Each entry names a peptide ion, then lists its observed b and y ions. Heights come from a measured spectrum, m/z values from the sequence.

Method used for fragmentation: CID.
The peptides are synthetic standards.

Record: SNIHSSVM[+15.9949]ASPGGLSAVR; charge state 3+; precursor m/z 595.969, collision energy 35
274.187 <2.0%> = y2
345.224 <2.0%> = y3
378.722 <52.0%> = y8++
422.238 <6.0%> = y9++
432.257 <8.0%> = y4
436.700 <2.0%> = b8++
452.225 <1.0%> = b4
457.756 <2.0%> = y10++
472.219 <11.0%> = b9++
515.735 <100.0%> = b10++
531.274 <4.0%> = y11++
539.257 <2.0%> = b5
545.341 <5.0%> = y5
564.261 <5.0%> = b11++
602.362 <5.0%> = y6
621.283 <5.0%> = b13++
659.383 <13.0%> = y7
677.825 <9.0%> = b14++
721.341 <5.0%> = b15++
725.358 <4.0%> = b7
736.370 <1.0%> = y15++
756.436 <97.0%> = y8
806.393 <3.0%> = b17++
843.468 <3.0%> = y9
849.933 <1.0%> = y17++
872.393 <2.0%> = b8
914.505 <3.0%> = y10
943.430 <3.0%> = b9
1030.462 <21.0%> = b10

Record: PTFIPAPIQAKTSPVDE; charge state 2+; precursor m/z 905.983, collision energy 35
346.176 <9.0%> = b3
459.260 <16.0%> = b4
546.241 <2.0%> = y5
556.313 <2.0%> = b5
592.812 <3.0%> = y11++
627.350 <5.0%> = b6
628.330 <2.0%> = y12++
676.856 <11.0%> = y13++
725.409 <1.0%> = b14++
733.398 <4.0%> = y14++
774.943 <3.0%> = b15++
775.383 <7.0%> = y7
806.933 <2.0%> = y15++
832.456 <29.0%> = b16++
837.487 <3.0%> = b8
846.420 <4.0%> = y8
857.457 <3.0%> = y16++
965.545 <2.0%> = b9
974.479 <3.0%> = y9
1036.583 <3.0%> = b10
1164.678 <2.0%> = b11
1184.616 <16.0%> = y11
1255.653 <4.0%> = y12
1265.725 <2.0%> = b12
1352.706 <100.0%> = y13
1465.790 <3.0%> = y14

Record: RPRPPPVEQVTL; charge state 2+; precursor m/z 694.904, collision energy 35
233.150 <7.0%> = y2
254.161 <44.0%> = b2
332.218 <1.0%> = y3
351.214 <18.0%> = b6++
400.748 <7.0%> = b7++
410.262 <42.0%> = b3
460.277 <5.0%> = y4
465.269 <100.0%> = b8++
507.315 <4.0%> = b4
529.299 <74.0%> = b9++
568.327 <2.0%> = y10++
578.833 <41.0%> = b10++
589.319 <3.0%> = y5
604.368 <2.0%> = b5
616.854 <11.0%> = y11++
629.357 <73.0%> = b11++
688.388 <3.0%> = y6
785.440 <4.0%> = y7
882.493 <5.0%> = y8
929.532 <10.0%> = b8
979.546 <83.0%> = y9
1057.590 <2.0%> = b9
1135.647 <39.0%> = y10
1156.659 <4.0%> = b10
1232.700 <21.0%> = y11

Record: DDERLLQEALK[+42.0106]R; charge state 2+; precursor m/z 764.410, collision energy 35
529.346 <5.0%> = y4
584.862 <9.0%> = y9++
649.383 <100.0%> = y10++
658.388 <2.0%> = y5
706.896 <22.0%> = y11++
742.373 <2.0%> = b6
786.447 <2.0%> = y6
870.432 <1.0%> = b7
899.531 <3.0%> = y7
999.474 <3.0%> = b8
1012.615 <4.0%> = y8
1070.511 <1.0%> = b9
1183.595 <2.0%> = b10
1353.701 <3.0%> = b11

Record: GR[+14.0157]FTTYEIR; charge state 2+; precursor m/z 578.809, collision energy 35
175.119 <11.0%> = y1
228.146 <4.0%> = b2
288.203 <48.0%> = y2
289.158 <3.0%> = b5++
341.182 <2.0%> = y5++
375.214 <1.0%> = b3
417.246 <5.0%> = y3
435.211 <2.0%> = b7++
465.240 <1.0%> = y7++
476.262 <2.0%> = b4
550.298 <4.0%> = y8++
681.357 <11.0%> = y5
740.373 <10.0%> = b6
782.404 <20.0%> = y6
869.415 <100.0%> = b7
929.473 <38.0%> = y7
982.499 <28.0%> = b8

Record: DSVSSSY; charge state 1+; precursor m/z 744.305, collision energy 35
269.113 <14.9%> = y2
302.135 <10.8%> = b3
356.145 <8.1%> = y3
389.167 <41.9%> = b4
443.177 <52.7%> = y4
476.199 <29.7%> = b5
542.246 <25.7%> = y5
563.231 <100.0%> = b6
629.278 <1.4%> = y6